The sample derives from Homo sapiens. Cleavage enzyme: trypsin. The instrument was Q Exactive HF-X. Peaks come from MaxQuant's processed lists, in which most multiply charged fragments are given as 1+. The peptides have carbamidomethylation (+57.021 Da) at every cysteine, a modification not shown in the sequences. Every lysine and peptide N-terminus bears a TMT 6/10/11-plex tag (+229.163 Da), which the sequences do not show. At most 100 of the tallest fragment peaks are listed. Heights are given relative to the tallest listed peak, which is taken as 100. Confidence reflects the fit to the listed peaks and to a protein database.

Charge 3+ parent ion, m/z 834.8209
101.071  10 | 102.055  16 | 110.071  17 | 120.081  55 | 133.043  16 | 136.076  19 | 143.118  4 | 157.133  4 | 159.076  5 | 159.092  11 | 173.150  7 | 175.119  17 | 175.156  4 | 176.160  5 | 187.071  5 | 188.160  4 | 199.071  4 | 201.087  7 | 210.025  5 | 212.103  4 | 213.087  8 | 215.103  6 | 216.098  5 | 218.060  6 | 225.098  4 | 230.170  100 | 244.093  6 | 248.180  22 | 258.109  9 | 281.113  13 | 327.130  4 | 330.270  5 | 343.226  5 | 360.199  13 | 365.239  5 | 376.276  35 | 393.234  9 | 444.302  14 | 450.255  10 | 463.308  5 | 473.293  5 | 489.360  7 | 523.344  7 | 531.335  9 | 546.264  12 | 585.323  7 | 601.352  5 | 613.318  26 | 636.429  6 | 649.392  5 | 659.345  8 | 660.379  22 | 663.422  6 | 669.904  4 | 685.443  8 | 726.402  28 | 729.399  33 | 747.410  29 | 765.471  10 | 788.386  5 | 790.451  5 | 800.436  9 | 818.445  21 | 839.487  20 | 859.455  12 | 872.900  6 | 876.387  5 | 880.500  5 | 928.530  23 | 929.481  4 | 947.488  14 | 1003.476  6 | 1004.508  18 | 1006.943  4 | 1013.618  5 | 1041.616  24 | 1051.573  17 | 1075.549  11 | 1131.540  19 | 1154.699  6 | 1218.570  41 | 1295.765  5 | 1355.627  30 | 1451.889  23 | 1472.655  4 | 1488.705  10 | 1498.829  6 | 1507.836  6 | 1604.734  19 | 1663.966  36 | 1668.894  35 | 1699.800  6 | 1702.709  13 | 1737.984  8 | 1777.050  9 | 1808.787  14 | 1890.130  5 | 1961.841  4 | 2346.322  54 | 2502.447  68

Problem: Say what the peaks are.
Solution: 376.276 y1, 523.344 y2, 636.429 y3, 765.471 y4, 880.500 y5, 669.904 y7++, 1451.889 y8, 1663.966 y10, 1777.050 y11, 1890.130 y12, 393.234 b1, 450.255 b2, 613.318 b3, 726.402 b4, 839.487 b5, 1051.573 b7, 1737.984 b11, 365.239 a1, 585.323 a3, 2502.447 precursor, 102.055 immonium E, 120.081 immonium F, 136.076 immonium Y, 230.170 tag ion

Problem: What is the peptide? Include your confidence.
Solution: YGYILPDITKDELFK (prob. 99%)

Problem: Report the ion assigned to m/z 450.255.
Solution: What appears at m/z 450.255 is b2, namely the first 2 residues (YG), charge 1+.

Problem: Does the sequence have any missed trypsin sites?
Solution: 1 missed, following K10.

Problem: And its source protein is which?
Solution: Large ribosomal subunit protein uL15m (MRPL15, Q9P015), residues 240 to 254.